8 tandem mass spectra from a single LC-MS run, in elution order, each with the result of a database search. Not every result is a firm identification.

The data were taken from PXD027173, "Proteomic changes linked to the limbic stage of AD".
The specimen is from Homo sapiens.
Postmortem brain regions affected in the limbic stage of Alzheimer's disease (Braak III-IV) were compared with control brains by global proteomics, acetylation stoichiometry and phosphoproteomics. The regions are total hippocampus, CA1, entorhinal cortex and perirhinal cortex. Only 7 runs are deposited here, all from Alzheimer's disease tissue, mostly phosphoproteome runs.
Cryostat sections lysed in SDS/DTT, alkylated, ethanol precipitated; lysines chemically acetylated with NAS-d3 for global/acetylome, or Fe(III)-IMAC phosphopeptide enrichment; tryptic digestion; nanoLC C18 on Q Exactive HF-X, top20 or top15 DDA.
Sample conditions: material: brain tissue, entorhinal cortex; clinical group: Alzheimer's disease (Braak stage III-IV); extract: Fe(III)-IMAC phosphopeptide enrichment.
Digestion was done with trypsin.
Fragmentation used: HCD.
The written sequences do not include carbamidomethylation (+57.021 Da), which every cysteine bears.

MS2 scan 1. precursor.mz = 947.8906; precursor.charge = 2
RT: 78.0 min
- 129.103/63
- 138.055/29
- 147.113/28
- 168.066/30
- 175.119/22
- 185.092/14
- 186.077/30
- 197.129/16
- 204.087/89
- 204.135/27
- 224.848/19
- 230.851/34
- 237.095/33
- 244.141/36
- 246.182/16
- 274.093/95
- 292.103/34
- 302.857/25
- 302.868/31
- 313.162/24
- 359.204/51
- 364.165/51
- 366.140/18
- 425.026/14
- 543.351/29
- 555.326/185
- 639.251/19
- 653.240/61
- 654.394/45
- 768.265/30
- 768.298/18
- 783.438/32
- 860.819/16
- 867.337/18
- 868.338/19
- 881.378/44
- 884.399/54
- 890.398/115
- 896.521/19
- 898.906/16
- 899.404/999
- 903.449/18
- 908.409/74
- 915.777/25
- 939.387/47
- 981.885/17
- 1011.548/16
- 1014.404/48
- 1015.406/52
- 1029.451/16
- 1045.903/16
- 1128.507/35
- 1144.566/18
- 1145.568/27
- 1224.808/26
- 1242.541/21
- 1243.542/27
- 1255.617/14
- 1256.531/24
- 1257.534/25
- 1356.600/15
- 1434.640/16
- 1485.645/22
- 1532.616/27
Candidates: {"RSS(+79.97)EVEIFVDCECGK": "95%", "RS(+79.97)SEVEIFVDCECGK": "5%"}
Same sequence; the site is what is uncertain.
Mods: phosphorylation on S3
Elemental formula: C74H120N21O31PS2
Precursor mass error: +1.5 ppm
Intensity explained: 21%
Identified fragments under the best match: 129.103 = y1-H2O | 653.240 = y5 | 1015.406 = y8 isotope | 364.165 = y3 | 1014.404 = y8 | 881.378 = b7 | 244.141 = b2 | 768.265 = y6 | 147.113 = y1 | 1243.542 = b10 isotope | 204.135 = y2 | 1257.534 = y10 isotope | 1256.531 = y10 | 313.162 = b3-H3PO4 | 1242.541 = b10 | 639.251 = b5 | 868.338 = y7 isotope | 867.337 = y7 | 1144.566 = b10-H3PO4 | 768.298 = b6 | 898.906 = precursor-H3PO4++

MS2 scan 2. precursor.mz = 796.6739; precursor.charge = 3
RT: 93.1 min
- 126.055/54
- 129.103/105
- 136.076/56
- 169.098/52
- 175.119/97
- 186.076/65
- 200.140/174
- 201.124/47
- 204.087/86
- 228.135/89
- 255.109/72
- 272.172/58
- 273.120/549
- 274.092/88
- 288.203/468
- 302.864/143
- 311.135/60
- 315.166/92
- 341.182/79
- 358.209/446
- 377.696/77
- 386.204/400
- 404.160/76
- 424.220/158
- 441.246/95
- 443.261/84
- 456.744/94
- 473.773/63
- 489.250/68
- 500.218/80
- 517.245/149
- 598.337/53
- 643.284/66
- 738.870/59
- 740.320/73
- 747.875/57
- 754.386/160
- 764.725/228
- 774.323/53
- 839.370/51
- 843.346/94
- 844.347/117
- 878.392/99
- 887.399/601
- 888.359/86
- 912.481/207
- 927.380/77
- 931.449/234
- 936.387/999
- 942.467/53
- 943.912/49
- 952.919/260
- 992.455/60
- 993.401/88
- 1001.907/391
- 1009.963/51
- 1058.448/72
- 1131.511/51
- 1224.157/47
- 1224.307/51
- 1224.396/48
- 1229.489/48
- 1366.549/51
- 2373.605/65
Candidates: {"ASNIMPSSSFHMS(+79.97)PTSNEDLR": "99%"}
Mods: phosphorylation on S13
Elemental formula: C95H151N28O38PS2
Precursor mass error: +3.2 ppm
Intensity explained: 64%
Identified fragments: 936.387 = y16++ | 887.399 = y16-H3PO4++ | 273.120 = b3 | 288.203 = y2 | 358.209 = a4 | 386.204 = b4 | 1001.907 = y17++ | 952.919 = y17-H3PO4++ | 931.449 = y8 | 200.140 = int NI-CO | 517.245 = b5 | 844.347 = y14++ | 175.119 = y1 | 315.166 = int SNI | 228.135 = int NI | 993.401 = b18++ | 500.218 = b5-NH3 | 927.380 = y16-H2O++ | 1058.448 = y18++ | 255.109 = b3-H2O | 489.250 = a5 | 643.284 = int PSSSFH | 1131.511 = y10-H3PO4 | 1366.549 = y11 | 1229.489 = y10

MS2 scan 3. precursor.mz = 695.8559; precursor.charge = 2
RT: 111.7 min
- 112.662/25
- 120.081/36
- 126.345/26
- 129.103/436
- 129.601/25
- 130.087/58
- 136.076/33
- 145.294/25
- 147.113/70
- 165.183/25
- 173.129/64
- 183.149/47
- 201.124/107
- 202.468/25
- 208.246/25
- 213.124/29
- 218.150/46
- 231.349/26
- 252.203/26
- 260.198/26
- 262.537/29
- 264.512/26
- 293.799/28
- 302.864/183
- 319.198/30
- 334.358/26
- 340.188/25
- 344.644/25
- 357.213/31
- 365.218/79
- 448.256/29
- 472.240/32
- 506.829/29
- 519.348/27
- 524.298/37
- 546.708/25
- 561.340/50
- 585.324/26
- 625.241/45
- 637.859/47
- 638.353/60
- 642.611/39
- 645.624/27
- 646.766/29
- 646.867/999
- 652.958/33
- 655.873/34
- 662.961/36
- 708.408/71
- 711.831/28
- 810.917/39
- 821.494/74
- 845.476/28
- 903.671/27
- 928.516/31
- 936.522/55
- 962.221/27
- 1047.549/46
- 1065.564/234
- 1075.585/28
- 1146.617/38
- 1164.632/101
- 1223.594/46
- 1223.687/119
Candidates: {"KVEDLFLT(+79.97)FAK": "99%"}
Mods: phosphorylation on T8
Elemental formula: C63H100N13O20P
Precursor mass error: +2.0 ppm
Intensity explained: 63%
Identified fragments: 646.867 = precursor-H3PO4++ | 129.103 = y1-H2O | 1065.564 = y9-H3PO4 | 201.124 = y2-NH3 | 1164.632 = y10-H3PO4 | 365.218 = y3 | 821.494 = y7-H3PO4 | 708.408 = y6-H3PO4 | 147.113 = y1 | 130.087 = y1-NH3 | 936.522 = y8-H3PO4 | 561.340 = y5-H3PO4 | 218.150 = y2 | 1146.617 = b10-H3PO4 | 120.081 = immonium F | 472.240 = b4 | 357.213 = b3 | 928.516 = b8-H3PO4 | 448.256 = y4-H3PO4 | 1075.585 = b9-H3PO4 | 845.476 = b7 | 585.324 = b5 | 340.188 = b3-NH3

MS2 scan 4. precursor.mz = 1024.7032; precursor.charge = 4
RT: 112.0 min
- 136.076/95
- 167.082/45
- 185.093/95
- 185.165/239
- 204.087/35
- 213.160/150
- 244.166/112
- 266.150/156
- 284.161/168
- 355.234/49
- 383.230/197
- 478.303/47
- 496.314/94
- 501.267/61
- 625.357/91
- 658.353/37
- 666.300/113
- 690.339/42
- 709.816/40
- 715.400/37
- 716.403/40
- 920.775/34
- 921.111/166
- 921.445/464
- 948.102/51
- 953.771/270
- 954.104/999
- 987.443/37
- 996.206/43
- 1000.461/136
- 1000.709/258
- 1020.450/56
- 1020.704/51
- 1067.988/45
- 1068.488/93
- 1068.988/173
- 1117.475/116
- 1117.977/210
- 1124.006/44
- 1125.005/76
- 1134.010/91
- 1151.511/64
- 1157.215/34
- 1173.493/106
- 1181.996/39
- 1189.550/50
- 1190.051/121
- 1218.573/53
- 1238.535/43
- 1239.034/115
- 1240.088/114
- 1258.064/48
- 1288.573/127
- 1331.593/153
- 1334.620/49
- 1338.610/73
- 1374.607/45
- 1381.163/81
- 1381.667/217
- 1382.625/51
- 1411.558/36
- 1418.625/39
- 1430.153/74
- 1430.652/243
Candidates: {"(-17.03)-QSPDHPTVGAGVLHIT(+79.97)ENGPTEVDYSPSDMQDSSLSHK": "30%", "(-17.03)-QSPDHPTVGAGVLHITENGPT(+79.97)EVDYSPSDMQDSSLSHK": "10%", "(-17.03)-QS(+79.97)PDHPTVGAGVLHITENGPTEVDYSPSDMQDSSLSHK": "5%"}
Same sequence; the site is what is uncertain.
Identified fragments under the best match: 1331.593 = y12 | 666.300 = y12++ | 136.076 = immonium Y | 1020.450 = precursor-NH3++++ | 1020.704 = precursor-NH3++++ isotope | 1258.064 = b24++ | 1374.607 = b26-NH3++ | 690.339 = b14++ | 709.816 = y13++ | 1418.625 = y13 | 658.353 = y6 | 987.443 = b19++

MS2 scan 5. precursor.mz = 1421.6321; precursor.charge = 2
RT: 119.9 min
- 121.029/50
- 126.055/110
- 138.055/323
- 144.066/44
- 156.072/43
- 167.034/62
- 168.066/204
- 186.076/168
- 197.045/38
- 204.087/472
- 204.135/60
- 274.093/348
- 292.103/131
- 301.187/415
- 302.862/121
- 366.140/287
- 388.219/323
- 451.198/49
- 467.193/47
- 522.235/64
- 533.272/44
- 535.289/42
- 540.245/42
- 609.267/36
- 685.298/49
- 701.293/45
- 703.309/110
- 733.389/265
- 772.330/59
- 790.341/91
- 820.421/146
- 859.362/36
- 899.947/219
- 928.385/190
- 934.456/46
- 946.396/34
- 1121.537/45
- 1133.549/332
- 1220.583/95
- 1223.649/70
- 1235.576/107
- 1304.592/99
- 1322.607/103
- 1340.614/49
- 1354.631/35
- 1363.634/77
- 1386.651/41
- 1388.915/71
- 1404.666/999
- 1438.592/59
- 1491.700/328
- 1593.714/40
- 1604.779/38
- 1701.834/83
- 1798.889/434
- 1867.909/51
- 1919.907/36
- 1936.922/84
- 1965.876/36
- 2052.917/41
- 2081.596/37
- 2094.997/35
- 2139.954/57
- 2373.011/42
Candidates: {"AYSYFASSS(+79.97)PPLSPSSPSESPTFSPGK": "99%"}
Mods: phosphorylation on S9
Elemental formula: C125H181N28O46P
Precursor mass error: +2.6 ppm
Intensity explained: 55%
Identified fragments: 1404.666 = y14 | 1798.889 = y18 | 301.187 = y3 | 1133.549 = y11 | 1491.700 = y15 | 388.219 = y4 | 733.389 = y7 | 899.947 = y18++ | 820.421 = y8 | 703.309 = b6 | 1220.583 = y12 | 790.341 = b7 | 1701.834 = y17 | 204.135 = y2 | 1438.592 = b13 | 772.330 = b7-H2O | 2139.954 = y21 | 1867.909 = y19-H3PO4 | 685.298 = b6-H2O | 1340.614 = b13-H3PO4 | 467.193 = b4-H2O | 934.456 = y19-H3PO4++ | 535.289 = y5 | 2052.917 = y20 | 1386.651 = y14-H2O | 1604.779 = y16 | 859.362 = b8-H2O | 1965.876 = y19 | 946.396 = b9-H3PO4

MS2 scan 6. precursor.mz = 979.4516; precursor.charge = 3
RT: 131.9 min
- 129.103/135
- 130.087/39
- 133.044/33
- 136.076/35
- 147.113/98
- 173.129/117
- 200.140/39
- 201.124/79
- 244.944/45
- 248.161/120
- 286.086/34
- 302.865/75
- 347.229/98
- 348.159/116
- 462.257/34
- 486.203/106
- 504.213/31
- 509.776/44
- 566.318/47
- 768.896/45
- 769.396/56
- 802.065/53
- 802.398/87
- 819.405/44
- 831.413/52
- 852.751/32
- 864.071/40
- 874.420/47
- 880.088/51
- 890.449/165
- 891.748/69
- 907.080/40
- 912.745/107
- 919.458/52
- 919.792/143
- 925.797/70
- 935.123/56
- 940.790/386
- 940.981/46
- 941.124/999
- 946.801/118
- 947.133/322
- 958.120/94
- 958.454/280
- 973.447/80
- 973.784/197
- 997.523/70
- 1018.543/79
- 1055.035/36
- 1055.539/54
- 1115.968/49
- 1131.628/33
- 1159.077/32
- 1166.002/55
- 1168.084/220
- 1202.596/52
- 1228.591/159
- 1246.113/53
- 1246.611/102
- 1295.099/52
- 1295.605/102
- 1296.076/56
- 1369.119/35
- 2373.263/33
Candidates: {"SLM(+15.99)SS(+79.97)PEDLTKDFEELKAEEVDVTK": "95%"}
Mods: oxidation on M3 and phosphorylation on S5
Elemental formula: C122H199N28O51PS
Precursor mass error: +1.1 ppm
Intensity explained: 54%
Identified fragments: 947.133 = precursor-H3PO4+++ isotope | 958.454 = precursor-CH4SO+++ isotope | 1168.084 = y20++ | 973.784 = precursor-NH3+++ | 890.449 = y8 | 129.103 = y1-H2O | 248.161 = y2 | 946.801 = precursor-H3PO4+++ | 173.129 = a2 | 348.159 = b3 | 912.745 = y23+++ | 1295.605 = y22++ isotope | 1246.611 = y22-H3PO4++ isotope | 147.113 = y1 | 347.229 = y3 | 958.120 = precursor-CH4SO+++ | 973.447 = precursor-H2O+++ | 1018.543 = y9 | 201.124 = b2 | 997.523 = y17++ | 769.396 = y13++ isotope | 1055.539 = y18++ isotope | 1246.113 = y22-H3PO4++ | 1295.099 = y22++ | 1202.596 = y21-H3PO4++ | 566.318 = y10++ | 940.981 = y16++ | 768.896 = y13++ | 509.776 = y9++ | 819.405 = y7 | 130.087 = y1-NH3 | 1055.035 = y18++ | 462.257 = y4 | 1131.628 = y10 | 1159.077 = y20-H2O++ | 504.213 = b5-H3PO4

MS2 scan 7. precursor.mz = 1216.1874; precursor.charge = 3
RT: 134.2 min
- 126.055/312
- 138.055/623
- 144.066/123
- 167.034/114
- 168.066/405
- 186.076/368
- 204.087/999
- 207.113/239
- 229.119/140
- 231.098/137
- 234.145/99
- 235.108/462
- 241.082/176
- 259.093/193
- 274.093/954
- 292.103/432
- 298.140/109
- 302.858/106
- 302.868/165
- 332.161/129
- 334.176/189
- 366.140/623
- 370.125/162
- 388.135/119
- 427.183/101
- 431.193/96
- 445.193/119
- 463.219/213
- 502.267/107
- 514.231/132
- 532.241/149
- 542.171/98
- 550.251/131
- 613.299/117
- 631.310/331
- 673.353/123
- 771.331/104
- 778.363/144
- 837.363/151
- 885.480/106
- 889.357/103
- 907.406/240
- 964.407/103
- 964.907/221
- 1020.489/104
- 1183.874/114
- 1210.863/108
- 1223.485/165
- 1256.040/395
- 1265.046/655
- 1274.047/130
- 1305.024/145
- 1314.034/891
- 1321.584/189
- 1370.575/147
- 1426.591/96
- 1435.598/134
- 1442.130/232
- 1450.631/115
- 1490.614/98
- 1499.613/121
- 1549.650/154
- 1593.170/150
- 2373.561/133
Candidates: {"SFVESVEEIPFADDVEDTYDDKTEDSS(+79.97)LQEK": "50%", "SFVESVEEIPFADDVEDTYDDKTEDS(+79.97)SLQEK": "40%"}
Same sequence; the site is what is uncertain.
Identified fragments under the best match: 1314.034 = y22++ | 1265.046 = y22-H3PO4++ | 235.108 = b2 | 631.310 = b6-H2O | 907.406 = b8 | 207.113 = a2 | 463.219 = b4 | 1321.584 = y23-H3PO4++ | 334.176 = b3 | 532.241 = b5-H2O | 1370.575 = y23++ | 1305.024 = y22-H2O++ | 778.363 = b7 | 550.251 = b5 | 673.353 = y6-H3PO4 | 1499.613 = y25++ | 445.193 = int ESVE | 1450.631 = y25-H3PO4++ | 771.331 = y6 | 1020.489 = b9 | 1490.614 = y25-H2O++ | 1426.591 = y24-NH3++ | 431.193 = int PFAD

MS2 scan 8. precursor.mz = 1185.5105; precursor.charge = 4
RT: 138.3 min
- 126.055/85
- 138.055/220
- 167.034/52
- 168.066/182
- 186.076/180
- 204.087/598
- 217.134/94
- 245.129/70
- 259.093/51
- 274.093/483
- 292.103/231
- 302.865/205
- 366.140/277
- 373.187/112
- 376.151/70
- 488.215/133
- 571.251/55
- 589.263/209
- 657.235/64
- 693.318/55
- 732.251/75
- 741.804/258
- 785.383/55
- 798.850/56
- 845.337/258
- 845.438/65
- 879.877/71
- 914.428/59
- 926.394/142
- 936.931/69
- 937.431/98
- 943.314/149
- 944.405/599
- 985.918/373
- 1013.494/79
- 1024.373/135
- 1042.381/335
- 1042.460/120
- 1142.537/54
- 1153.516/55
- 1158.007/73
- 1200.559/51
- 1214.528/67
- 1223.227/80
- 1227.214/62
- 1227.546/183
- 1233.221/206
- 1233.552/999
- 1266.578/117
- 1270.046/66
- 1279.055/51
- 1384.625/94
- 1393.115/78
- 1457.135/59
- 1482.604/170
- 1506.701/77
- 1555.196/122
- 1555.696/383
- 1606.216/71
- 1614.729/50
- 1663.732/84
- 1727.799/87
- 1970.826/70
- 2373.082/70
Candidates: {"S(+79.97)ESGEEMLVPFQDTPVEVEQNTELPDYLPEDES(+79.97)PTKEQDK": "65%", "SES(+79.97)GEEMLVPFQDTPVEVEQNTELPDYLPEDES(+79.97)PTKEQDK": "20%"}
Same sequence; the site is what is uncertain.
Identified fragments under the best match: 944.405 = b9-H3PO4 | 1555.696 = y26++ isotope | 985.918 = y16++ | 1042.381 = b9 | 741.804 = y12++ | 845.337 = b8-H3PO4 | 589.263 = int PFQDT | 1233.221 = y31+++ | 1482.604 = y12 | 943.314 = b8 | 1024.373 = b9-H2O | 488.215 = int PFQD | 1555.196 = y26++ | 1042.460 = y17++ | 373.187 = int PFQ | 937.431 = y16-H3PO4++ isotope | 1384.625 = y12-H3PO4 | 732.251 = b7-H3PO4 | 879.877 = y14++ | 376.151 = int PDY | 1970.826 = y16 | 936.931 = y16-H3PO4++ | 1214.528 = y20++ | 1270.046 = y21-NH3++ | 845.438 = y7 | 1457.135 = y24++